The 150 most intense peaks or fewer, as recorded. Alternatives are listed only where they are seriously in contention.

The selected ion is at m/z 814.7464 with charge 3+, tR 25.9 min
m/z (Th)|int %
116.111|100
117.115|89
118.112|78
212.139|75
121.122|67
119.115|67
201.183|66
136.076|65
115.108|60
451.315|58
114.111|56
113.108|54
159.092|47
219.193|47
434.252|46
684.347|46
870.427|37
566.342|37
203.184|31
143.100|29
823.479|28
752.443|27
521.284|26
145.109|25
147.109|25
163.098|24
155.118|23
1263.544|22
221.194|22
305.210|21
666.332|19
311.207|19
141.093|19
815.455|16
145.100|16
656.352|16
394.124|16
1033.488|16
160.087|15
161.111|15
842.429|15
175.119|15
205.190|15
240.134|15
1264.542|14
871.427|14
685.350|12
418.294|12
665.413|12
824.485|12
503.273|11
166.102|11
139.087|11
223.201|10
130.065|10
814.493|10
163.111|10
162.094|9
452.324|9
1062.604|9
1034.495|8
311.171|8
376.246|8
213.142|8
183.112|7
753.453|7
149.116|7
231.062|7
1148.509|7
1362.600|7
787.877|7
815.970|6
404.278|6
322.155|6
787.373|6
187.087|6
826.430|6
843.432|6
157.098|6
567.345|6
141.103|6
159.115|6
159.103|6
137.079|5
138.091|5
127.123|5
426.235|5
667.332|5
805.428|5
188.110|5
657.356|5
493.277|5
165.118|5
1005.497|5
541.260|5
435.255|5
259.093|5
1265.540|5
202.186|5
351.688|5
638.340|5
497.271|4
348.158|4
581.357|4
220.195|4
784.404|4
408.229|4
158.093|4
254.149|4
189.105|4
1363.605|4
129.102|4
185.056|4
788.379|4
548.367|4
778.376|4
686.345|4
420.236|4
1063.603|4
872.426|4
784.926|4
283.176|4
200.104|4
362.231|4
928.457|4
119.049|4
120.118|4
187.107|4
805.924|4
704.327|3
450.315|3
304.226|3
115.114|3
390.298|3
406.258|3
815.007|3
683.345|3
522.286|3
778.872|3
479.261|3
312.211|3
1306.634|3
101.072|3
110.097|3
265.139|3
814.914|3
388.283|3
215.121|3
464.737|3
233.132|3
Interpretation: [iTRAQ8plex]-ESYWYN[Deamidated]DVGTVASVDK[iTRAQ8plex]
How sure: 0.99
Monoisotopic mass: 2441.2212 Da | Error: -1.6 ppm | Explained intensity: 58% | Bonds covered: 13 of 15 | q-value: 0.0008 | Protein: Photosystem I reaction center subunit IV (psaE, B0JLH8) | Taxon: Microcystis aeruginosa | Precursor neutral mass: 2441.217 Da | Order not shown by the fragments: G9-V11
Peak identities:
451.315,y1
566.342,y2
665.413,y3
752.443,y4
823.479,y5
434.252,b1
521.284,b2
684.347,b3
870.427,b4
1033.488,b5
1148.509,b6
1263.544,b7
1362.600,b8
1062.604,y8-18
503.273,b2-18
666.332,b3-18
406.258,a1
656.352,a3
842.429,a4
1005.497,a5
394.124,int. YN[Deamidated]D
136.076,imm. Y
159.092,imm. W
305.210,whole tag
113.108,reporter
114.111,reporter
115.108,reporter
115.114,reporter
116.111,reporter
117.115,reporter
118.112,reporter
119.115,reporter
120.118,reporter
121.122,reporter
137.079,imm. Y isotope
435.255,b1 isotope
522.286,b2 isotope
567.345,y2 isotope
657.356,a3 isotope
667.332,b3-18 isotope
685.350,b3 isotope
753.453,y4 isotope
824.485,y5 isotope
843.432,a4 isotope
871.427,b4 isotope
872.426,b4 2nd isotope
1034.495,b5 isotope
1063.603,y8-18 isotope
1264.542,b7 isotope
1265.540,b7 2nd isotope
1363.605,b8 isotope

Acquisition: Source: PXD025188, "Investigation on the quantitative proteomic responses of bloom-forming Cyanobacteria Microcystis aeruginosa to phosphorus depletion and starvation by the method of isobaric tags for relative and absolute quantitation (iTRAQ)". Species sampled: Microcystis aeruginosa. Sample details: strain: FACHB-905; material: cells; medium: BG-11 with varied phosphorus; time: 7 days; mixed conditions: phosphorus 5.4 mg/L (2 replicates), 0.054 mg/L (3 replicates), 0 mg/L (3 replicates); fraction: SCX fraction 5. Protein digestion was performed with trypsin. The measurements used Q Exactive HF as the mass spectrometer and HCD for fragmentation.